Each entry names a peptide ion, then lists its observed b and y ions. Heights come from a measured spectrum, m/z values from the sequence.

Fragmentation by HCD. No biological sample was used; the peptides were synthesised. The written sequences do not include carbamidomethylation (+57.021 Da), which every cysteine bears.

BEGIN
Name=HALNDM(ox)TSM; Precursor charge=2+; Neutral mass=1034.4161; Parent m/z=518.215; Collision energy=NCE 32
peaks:
150.058 : 63.87 "y1"
209.103 : 41.65 "b2"
237.090 : 57.91 "y2"
276.132 : 6.60 "b5(2+)"
322.187 : 13.77 "b3"
338.138 : 6.33 "y3"
349.650 : 25.93 "b6(2+)"
400.174 : 6.65 "b7(2+)"
436.230 : 22.01 "b4"
551.257 : 100.00 "b5"
698.293 : 40.62 "b6"
799.340 : 19.87 "b7"
886.372 : 9.47 "b8"
END

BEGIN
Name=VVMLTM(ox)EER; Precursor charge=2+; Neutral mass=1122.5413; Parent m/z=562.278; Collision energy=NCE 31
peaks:
175.119 : 7.79 "y1"
199.144 : 64.36 "b2"
304.162 : 8.09 "y2"
330.185 : 12.28 "b3"
341.147 : 5.31 "y5(2+)"
397.689 : 4.06 "y6(2+)"
433.204 : 4.77 "y3"
443.269 : 0.73 "b4"
463.210 : 5.63 "y7(2+)"
512.744 : 0.62 "y8(2+)"
544.316 : 1.06 "b5"
580.240 : 12.38 "y4"
681.287 : 61.04 "y5"
794.371 : 48.66 "y6"
925.412 : 100.00 "y7"
1024.480 : 7.88 "y8"
END

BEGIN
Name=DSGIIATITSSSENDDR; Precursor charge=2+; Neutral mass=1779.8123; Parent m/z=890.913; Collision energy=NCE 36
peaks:
175.119 : 56.25 "y1"
203.066 : 5.75 "b2"
260.088 : 53.03 "b3"
290.146 : 68.51 "y2"
373.172 : 72.27 "b4"
405.173 : 6.06 "y3"
486.256 : 14.55 "b5"
519.216 : 18.13 "y4"
557.293 : 6.34 "b6"
648.258 : 6.63 "y5"
658.341 : 4.55 "b7"
735.290 : 16.83 "y6"
822.322 : 24.88 "y7"
909.354 : 41.85 "y8"
1010.402 : 100.00 "y9"
1123.486 : 42.07 "y10"
1224.534 : 61.57 "y11"
1295.571 : 66.80 "y12"
1408.655 : 26.39 "y13"
END

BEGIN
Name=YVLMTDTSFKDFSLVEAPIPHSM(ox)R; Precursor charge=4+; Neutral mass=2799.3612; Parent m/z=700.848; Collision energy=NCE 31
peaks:
175.119 : 13.32 "y1"
205.097 : 9.36 "y3(2+)"
263.139 : 100.00 "b2"
322.153 : 54.69 "y5(2+)"
322.154 : 54.69 "y2"
376.223 : 21.46 "b3"
378.695 : 3.44 "y6(2+)"
409.186 : 6.63 "y3"
427.221 : 32.42 "y7(2+)"
462.740 : 23.93 "y8(2+)"
507.264 : 2.92 "b4"
527.261 : 13.99 "y9(2+)"
576.795 : 11.51 "y10(2+)"
633.337 : 3.58 "y11(2+)"
643.298 : 95.02 "y5"
693.351 : 5.96 "y18(3+)"
756.382 : 7.98 "y6"
765.376 : 12.19 "y20(3+)"
809.056 : 4.35 "y21(3+)"
846.750 : 15.10 "y22(3+)"
853.435 : 83.30 "y7"
924.472 : 18.70 "y8"
945.483 : 8.56 "y16(2+)"
974.474 : 5.36 "b17(2+)"
1053.515 : 14.43 "y9"
1147.560 : 5.81 "y20(2+)"
1152.583 : 5.00 "y10"
END

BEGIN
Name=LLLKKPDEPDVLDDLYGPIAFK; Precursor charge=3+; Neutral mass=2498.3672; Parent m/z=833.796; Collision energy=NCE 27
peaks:
147.113 : 34.62 "y1"
227.175 : 69.58 "b2"
294.181 : 13.01 "y2"
340.259 : 16.53 "b3"
365.218 : 19.19 "y3"
575.329 : 52.49 "b10(2+)"
624.864 : 34.42 "b11(2+)"
632.377 : 66.11 "y6"
681.406 : 22.52 "b12(2+)"
738.919 : 37.72 "b13(2+)"
795.440 : 94.14 "y7"
796.432 : 100.00 "b14(2+)"
852.975 : 31.67 "b15(2+)"
908.524 : 18.90 "y8"
934.506 : 24.96 "b16(2+)"
1023.551 : 48.46 "y9"
1138.578 : 79.00 "y10"
1251.662 : 44.73 "y11"
END

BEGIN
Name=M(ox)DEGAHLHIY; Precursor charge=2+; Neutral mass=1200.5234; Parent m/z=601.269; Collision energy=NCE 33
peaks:
182.081 : 32.69 "y1"
263.070 : 57.67 "b2"
295.165 : 45.56 "y2"
329.118 : 4.14 "b6(2+)"
341.687 : 4.95 "y5(2+)"
377.206 : 2.98 "y6(2+)"
385.661 : 8.70 "b7(2+)"
392.112 : 31.23 "b3"
405.716 : 6.71 "y7(2+)"
432.224 : 48.78 "y3"
449.134 : 6.27 "b4"
454.190 : 100.00 "b8(2+)"
470.238 : 15.39 "y8(2+)"
510.732 : 16.83 "b9(2+)"
520.171 : 10.49 "b5"
527.751 : 6.83 "y9(2+)"
545.308 : 14.65 "y4"
657.230 : 28.47 "b6"
682.367 : 22.62 "y5"
753.404 : 7.68 "y6"
770.314 : 45.39 "b7"
810.426 : 43.19 "y7"
907.373 : 66.85 "b8"
939.468 : 24.05 "y8"
1054.495 : 19.38 "y9"
END

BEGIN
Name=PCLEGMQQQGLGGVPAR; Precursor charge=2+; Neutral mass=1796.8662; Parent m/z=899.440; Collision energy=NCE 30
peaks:
175.119 : 26.39 "y1"
258.091 : 100.00 "b2"
343.209 : 90.28 "y3"
371.175 : 43.80 "b3"
499.299 : 8.92 "y5"
500.217 : 26.29 "b4"
556.320 : 46.22 "y6"
726.426 : 32.47 "y8"
854.484 : 11.69 "y9"
982.543 : 45.46 "y10"
1110.601 : 46.00 "y11"
1241.642 : 13.17 "y12"
1298.663 : 75.54 "y13"
1427.706 : 40.65 "y14"
1540.790 : 46.70 "y15"
END

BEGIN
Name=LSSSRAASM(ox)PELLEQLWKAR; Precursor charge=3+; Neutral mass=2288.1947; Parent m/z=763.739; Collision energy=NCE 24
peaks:
175.119 : 37.55 "y1"
201.123 : 40.89 "b2"
246.156 : 26.00 "y2"
401.240 : 17.65 "y6(2+)"
454.219 : 16.83 "b9(2+)"
465.761 : 25.85 "y7(2+)"
522.303 : 21.80 "y8(2+)"
560.330 : 43.68 "y4"
567.266 : 62.84 "b11(2+)"
623.808 : 68.21 "b12(2+)"
673.414 : 17.61 "y5"
680.350 : 100.00 "b13(2+)"
691.893 : 62.65 "y11(2+)"
744.872 : 30.22 "b14(2+)"
801.473 : 41.31 "y6"
844.445 : 18.82 "y14(2+)"
865.443 : 32.42 "b16(2+)"
907.430 : 66.80 "b9"
930.516 : 55.96 "y7"
1043.600 : 32.50 "y8"
1382.779 : 26.61 "y11"
END

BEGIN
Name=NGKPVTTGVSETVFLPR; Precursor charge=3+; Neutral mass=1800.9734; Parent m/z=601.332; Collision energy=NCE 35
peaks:
175.119 : 15.60 "y1"
266.666 : 0.54 "y4(2+)"
272.172 : 31.54 "y2"
299.171 : 0.58 "b6(2+)"
316.200 : 1.14 "y5(2+)"
385.256 : 22.36 "y3"
397.219 : 0.53 "b4"
532.324 : 100.00 "y4"
597.336 : 0.54 "b6"
631.393 : 37.16 "y5"
732.440 : 38.31 "y6"
844.473 : 1.39 "y16(2+)"
861.483 : 13.87 "y7"
948.515 : 25.34 "y8"
1047.583 : 1.21 "y9"
1104.605 : 1.78 "y10"
END

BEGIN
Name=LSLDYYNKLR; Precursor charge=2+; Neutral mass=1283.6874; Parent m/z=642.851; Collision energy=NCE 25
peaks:
175.119 : 10.97 "y1"
201.123 : 23.05 "b2"
288.203 : 9.64 "y2"
314.207 : 1.09 "b3"
416.298 : 5.57 "y3"
428.737 : 11.54 "y6(2+)"
429.234 : 26.12 "b4"
486.251 : 18.68 "y7(2+)"
530.341 : 16.66 "y4"
542.793 : 91.94 "y8(2+)"
586.309 : 100.00 "y9(2+)"
592.298 : 5.38 "b5"
693.404 : 39.82 "y5"
755.361 : 1.03 "b6"
856.468 : 43.02 "y6"
869.404 : 1.08 "b7"
971.495 : 55.66 "y7"
997.499 : 1.58 "b8"
1084.579 : 27.27 "y8"
1110.583 : 6.80 "b9"
1171.611 : 13.20 "y9"
END

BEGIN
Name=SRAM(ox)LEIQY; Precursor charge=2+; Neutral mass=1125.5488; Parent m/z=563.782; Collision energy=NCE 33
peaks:
182.081 : 28.08 "y1"
231.610 : 2.29 "b4(2+)"
244.140 : 1.85 "b2"
288.152 : 3.22 "b5(2+)"
310.140 : 6.56 "y2"
315.178 : 0.98 "b3"
352.673 : 14.10 "b6(2+)"
409.215 : 2.26 "b7(2+)"
423.224 : 0.97 "y3"
462.213 : 13.51 "b4"
575.297 : 21.83 "b5"
704.340 : 100.00 "b6"
817.424 : 39.75 "b7"
945.482 : 18.10 "b8"
END

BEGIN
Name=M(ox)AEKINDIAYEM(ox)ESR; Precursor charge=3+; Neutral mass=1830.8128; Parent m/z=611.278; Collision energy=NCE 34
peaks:
175.119 : 13.56 "y1"
219.080 : 13.64 "b2"
262.151 : 26.86 "y2"
334.139 : 2.77 "y5(2+)"
348.122 : 11.03 "b3"
391.194 : 16.02 "y3"
409.689 : 39.67 "b7(2+)"
415.671 : 13.00 "y6(2+)"
466.231 : 4.07 "b8(2+)"
476.217 : 5.60 "b4"
538.229 : 36.28 "y4"
565.245 : 1.96 "y9(2+)"
589.301 : 16.06 "b5"
667.272 : 49.61 "y5"
703.344 : 7.42 "b6"
818.371 : 100.00 "b7"
830.335 : 68.95 "y6"
842.896 : 2.26 "y14(2+)"
901.372 : 65.87 "y7"
931.455 : 5.44 "b8"
1002.492 : 8.87 "b9"
1014.456 : 3.00 "y8"
1129.483 : 1.60 "y9"
1243.526 : 1.73 "y10"
END

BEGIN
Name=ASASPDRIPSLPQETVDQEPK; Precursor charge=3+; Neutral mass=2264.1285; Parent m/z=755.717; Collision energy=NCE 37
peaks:
147.113 : 16.71 "y1"
159.076 : 26.00 "b2"
187.108 : 1.64 "y3(2+)"
230.114 : 8.26 "b3"
244.166 : 100.00 "y2"
317.146 : 6.23 "b4"
343.167 : 3.97 "b7(2+)"
373.208 : 4.58 "y3"
414.198 : 2.38 "b5"
448.235 : 1.29 "b9(2+)"
501.267 : 15.06 "y4"
537.259 : 4.22 "y9(2+)"
585.786 : 4.56 "y10(2+)"
616.294 : 15.34 "y5"
642.328 : 1.05 "y11(2+)"
685.326 : 11.02 "b7"
715.362 : 6.97 "y6"
725.370 : 1.16 "b14(2+)"
798.410 : 6.72 "b8"
816.410 : 10.04 "y7"
825.428 : 3.16 "b16(2+)"
895.463 : 1.55 "b9"
945.452 : 10.20 "y8"
982.495 : 12.93 "b10"
1073.511 : 3.38 "y9"
1095.579 : 10.17 "b11"
1170.564 : 5.98 "y10"
1449.733 : 1.90 "b14"
END

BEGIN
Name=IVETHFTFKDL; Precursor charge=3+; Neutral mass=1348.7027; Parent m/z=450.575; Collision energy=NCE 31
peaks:
132.102 : 86.62 "y1"
213.160 : 38.60 "b2"
247.129 : 100.00 "y2"
375.224 : 80.52 "y3"
454.237 : 76.81 "y7(2+)"
504.761 : 48.95 "y8(2+)"
522.292 : 43.53 "y4"
569.282 : 44.65 "y9(2+)"
618.817 : 59.67 "y10(2+)"
623.340 : 48.88 "y5"
770.408 : 81.84 "y6"
907.467 : 29.05 "y7"
END